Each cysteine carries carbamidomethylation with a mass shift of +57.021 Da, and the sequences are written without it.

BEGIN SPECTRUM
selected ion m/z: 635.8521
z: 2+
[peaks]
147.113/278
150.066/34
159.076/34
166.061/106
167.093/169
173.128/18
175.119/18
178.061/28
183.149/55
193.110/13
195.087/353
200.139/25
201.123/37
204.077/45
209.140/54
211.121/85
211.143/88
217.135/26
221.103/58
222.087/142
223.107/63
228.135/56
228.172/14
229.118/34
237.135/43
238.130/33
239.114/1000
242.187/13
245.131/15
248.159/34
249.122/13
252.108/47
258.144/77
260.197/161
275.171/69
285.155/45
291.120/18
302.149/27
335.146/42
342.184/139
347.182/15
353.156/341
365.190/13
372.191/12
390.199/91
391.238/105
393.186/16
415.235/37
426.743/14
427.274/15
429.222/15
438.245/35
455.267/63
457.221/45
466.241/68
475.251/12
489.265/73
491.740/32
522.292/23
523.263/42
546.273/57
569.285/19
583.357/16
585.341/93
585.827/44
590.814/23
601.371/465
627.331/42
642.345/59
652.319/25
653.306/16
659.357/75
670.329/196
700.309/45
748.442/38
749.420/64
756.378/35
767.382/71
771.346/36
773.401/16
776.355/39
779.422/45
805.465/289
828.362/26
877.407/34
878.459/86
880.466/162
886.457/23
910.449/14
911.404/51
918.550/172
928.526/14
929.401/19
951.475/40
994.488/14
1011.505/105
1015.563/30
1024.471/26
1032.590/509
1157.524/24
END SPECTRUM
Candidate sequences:
- THNIGFPLMIK: 99%
Modified residues: none
Chemical formula: C59H95N15O14S
Theoretical neutral mass: 1269.6904 Da
Precursor error: -0.6 ppm
Share of listed intensity explained: 63%
Bonds covered: 9 of 10
Organism: Caenorhabditis elegans
Neutral mass: 1269.690 Da
Fragment annotation: {"239.114": "b2", "1032.590": "y9", "601.371": "y5", "353.156": "b3", "805.465": "y7", "147.113": "y1", "670.329": "b6", "918.550": "y8", "880.466": "b8", "260.197": "y2", "342.184": "int. PLM", "391.238": "y3", "1011.505": "b9", "211.143": "int. PL", "211.121": "a2", "767.382": "b7", "466.241": "b4", "455.267": "int. PLMI", "221.103": "b2-18", "228.135": "int. NI", "183.149": "int. PL-28", "252.108": "int. HN", "285.155": "int. NIG", "335.146": "b3-18", "523.263": "b5", "748.442": "y6", "415.235": "int. IGFP", "438.245": "a4", "1015.563": "y9-17", "302.149": "int. GFP", "217.135": "int. LM-28", "652.319": "b6-18", "200.139": "int. NI-28", "653.306": "b6-17", "245.131": "int. LM", "994.488": "b9-17", "242.187": "y2-18", "365.190": "int. HNI"}

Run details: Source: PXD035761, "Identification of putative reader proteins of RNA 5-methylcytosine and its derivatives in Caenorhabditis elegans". Taxonomy: Caenorhabditis elegans. Conditions of this sample: material: whole worm lysate, RNA bait pulldown; time: gravid adult; medium: NGM plates with E. coli HB101. For digestion, trypsin was used. Instrument: Q Exactive. Multiply charged fragments may be listed at their singly charged m/z, since the data were charge-deconvoluted.